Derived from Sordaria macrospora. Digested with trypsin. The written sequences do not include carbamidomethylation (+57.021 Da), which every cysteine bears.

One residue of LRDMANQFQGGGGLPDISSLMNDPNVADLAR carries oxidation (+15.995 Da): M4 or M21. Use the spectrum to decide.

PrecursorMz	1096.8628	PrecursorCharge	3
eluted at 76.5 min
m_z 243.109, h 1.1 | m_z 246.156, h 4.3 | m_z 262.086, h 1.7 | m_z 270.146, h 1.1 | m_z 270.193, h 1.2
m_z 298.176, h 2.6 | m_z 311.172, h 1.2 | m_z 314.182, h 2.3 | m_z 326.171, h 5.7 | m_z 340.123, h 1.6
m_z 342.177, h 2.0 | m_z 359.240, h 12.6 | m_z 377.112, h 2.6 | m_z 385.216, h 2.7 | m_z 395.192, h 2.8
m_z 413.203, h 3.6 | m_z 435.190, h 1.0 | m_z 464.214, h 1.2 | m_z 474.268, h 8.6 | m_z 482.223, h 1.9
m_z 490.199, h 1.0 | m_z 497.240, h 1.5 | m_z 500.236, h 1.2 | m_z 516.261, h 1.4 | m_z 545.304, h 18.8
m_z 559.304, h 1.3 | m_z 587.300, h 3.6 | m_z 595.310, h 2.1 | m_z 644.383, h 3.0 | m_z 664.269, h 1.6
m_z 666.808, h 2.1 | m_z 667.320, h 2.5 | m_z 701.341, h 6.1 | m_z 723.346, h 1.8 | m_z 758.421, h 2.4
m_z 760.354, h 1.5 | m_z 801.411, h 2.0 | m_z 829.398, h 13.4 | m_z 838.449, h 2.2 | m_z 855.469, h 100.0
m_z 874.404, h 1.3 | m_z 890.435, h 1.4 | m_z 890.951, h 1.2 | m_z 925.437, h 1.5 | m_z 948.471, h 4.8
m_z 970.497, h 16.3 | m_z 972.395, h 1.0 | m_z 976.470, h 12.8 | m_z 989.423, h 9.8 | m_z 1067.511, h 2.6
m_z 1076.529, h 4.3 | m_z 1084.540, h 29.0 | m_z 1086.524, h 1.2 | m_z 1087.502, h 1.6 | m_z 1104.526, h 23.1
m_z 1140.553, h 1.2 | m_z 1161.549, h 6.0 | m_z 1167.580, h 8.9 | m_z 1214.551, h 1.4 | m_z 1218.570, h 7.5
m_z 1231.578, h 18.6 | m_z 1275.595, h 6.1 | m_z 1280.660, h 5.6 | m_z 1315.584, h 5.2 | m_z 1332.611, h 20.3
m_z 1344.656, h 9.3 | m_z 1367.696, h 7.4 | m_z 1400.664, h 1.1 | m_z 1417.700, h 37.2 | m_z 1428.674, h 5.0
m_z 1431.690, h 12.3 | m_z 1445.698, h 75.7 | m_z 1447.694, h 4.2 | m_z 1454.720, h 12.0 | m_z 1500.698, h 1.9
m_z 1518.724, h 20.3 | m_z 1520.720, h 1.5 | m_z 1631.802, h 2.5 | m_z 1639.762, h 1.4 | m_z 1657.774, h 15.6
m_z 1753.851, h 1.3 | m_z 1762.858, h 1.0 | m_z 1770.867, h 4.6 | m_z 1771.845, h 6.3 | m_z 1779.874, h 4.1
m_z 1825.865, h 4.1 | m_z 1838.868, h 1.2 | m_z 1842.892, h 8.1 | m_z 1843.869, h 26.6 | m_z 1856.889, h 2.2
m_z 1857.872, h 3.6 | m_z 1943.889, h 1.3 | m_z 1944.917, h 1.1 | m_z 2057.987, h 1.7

The modification is placed on M21, which gives LRDMANQFQGGGGLPDISSLM[Oxidation]NDPNVADLAR. The modification must be on M21, not on M4, to fit b9 at 1104.526, b14 at 1445.698 and y17 at 1843.869.

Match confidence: 99%
Fragment ions: 243.109 [NQ internal], 246.156 [y2], 262.086 [M[Oxidation]N internal], 270.193 [b2], 311.172 [PNV internal], 326.171 [LPD internal], 359.240 [y3], 377.112 [M[Oxidation]ND internal], 385.216 [b3], 413.203 [PDIS internal], 435.190 [SSLM[Oxidation] internal], 474.268 [y4], 490.199 [LM[Oxidation]ND internal], 500.236 [PDISS internal], 516.261 [b4], 545.304 [y5], 559.304 [a5], 587.300 [b5], 666.808 [b13++], 701.341 [b6], 723.346 [b14++], 758.421 [y7], 829.398 [b7], 838.449 [y8-NH3], 855.469 [y8], 948.471 [a8], 970.497 [y9], 976.470 [b8], 1067.511 [y10-NH3], 1076.529 [a9], 1084.540 [y10], 1086.524 [b9-H2O], 1087.502 [b9-NH3], 1104.526 [b9], 1161.549 [b10], 1167.580 [y11-CH4SO], 1214.551 [y11-NH3], 1218.570 [b11], 1231.578 [y11], 1275.595 [b12], 1280.660 [y12-CH4SO], 1315.584 [b13-NH3], 1332.611 [b13], 1344.656 [y12], 1367.696 [y13-CH4SO], 1417.700 [a14], 1428.674 [b14-NH3], 1431.690 [y13], 1445.698 [b14], 1454.720 [y14-CH4SO], 1500.698 [y14-H2O], 1518.724 [y14], 1631.802 [y15], 1639.762 [b16-H2O], 1657.774 [b16], 1753.851 [b17-NH3], 1770.867 [b17], 1825.865 [y17-H2O], 1843.869 [y17], 1944.917 [b19], 2057.987 [b20]